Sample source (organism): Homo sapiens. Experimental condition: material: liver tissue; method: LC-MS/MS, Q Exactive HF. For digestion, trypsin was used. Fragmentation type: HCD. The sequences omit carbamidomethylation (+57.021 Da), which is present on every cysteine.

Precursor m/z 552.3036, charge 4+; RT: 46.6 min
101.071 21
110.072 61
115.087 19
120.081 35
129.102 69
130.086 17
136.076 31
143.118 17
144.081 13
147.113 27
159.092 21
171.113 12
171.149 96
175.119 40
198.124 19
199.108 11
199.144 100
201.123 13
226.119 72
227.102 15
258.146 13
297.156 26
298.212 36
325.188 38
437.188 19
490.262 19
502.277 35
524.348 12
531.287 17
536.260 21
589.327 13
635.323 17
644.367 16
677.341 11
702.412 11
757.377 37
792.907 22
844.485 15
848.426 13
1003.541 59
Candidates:
1. VVVVPQAPEFHPGSHTVLHR (fairly high)
Calculated monoisotopic mass: 2205.1807 Da; Error: +2.1 ppm; Intensity explained: 65%; Backbone bonds with an ion: 6 of 19
Assignments: y1 (175.12); y9 (1003.54); y9 2+ (502.28); y13 2+ (757.38); y14 2+ (792.91); b2 (199.14); b3 (298.21); y15-NH3 2+ (848.43); a2 (171.15); PQ-CO internal (198.12); PE-CO internal (199.11); TV internal (201.12); PQ internal (226.12); PE internal (227.10); PQA internal (297.16); VPQ internal (325.19); immonium Q (101.07); immonium H (110.07); immonium F (120.08)